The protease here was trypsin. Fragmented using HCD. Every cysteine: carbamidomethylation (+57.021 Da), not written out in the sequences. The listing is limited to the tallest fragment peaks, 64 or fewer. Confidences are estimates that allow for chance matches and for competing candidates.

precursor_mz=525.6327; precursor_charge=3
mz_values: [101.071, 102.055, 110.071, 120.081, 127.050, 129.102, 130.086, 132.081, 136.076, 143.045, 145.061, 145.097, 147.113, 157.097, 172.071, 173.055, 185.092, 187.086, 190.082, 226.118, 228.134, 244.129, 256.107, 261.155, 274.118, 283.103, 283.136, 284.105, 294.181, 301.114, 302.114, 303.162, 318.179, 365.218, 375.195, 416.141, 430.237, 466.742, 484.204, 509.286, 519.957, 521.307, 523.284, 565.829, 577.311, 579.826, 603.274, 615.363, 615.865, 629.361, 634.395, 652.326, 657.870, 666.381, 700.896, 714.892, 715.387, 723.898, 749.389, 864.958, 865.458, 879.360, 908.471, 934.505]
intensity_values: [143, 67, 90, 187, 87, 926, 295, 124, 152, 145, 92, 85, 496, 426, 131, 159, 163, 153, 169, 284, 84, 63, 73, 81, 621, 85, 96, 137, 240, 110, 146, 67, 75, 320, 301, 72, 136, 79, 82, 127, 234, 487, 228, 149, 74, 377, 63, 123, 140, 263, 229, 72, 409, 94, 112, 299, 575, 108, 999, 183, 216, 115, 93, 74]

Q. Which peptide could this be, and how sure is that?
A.
- RYERVPMILVGNK (0.99)

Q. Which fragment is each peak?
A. 102.055 [immonium E], 129.102 [y1-H2O], 130.086 [y1-NH3], 136.076 [immonium Y], 147.113 [y1], 244.129 [y2-NH3], 261.155 [y2], 303.162 [b4 2+], 318.179 [y3], 466.742 [b7 2+], 519.957 [parent-NH3 3+], 523.284 [b8 2+], 579.826 [b9 2+], 629.361 [b10 2+], 657.870 [b11 2+], 700.896 [y12-H2O 2+], 714.892 [b12 2+]

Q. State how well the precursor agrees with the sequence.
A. The mass error is 0.0 ppm, as the calculated m/z is 525.6327.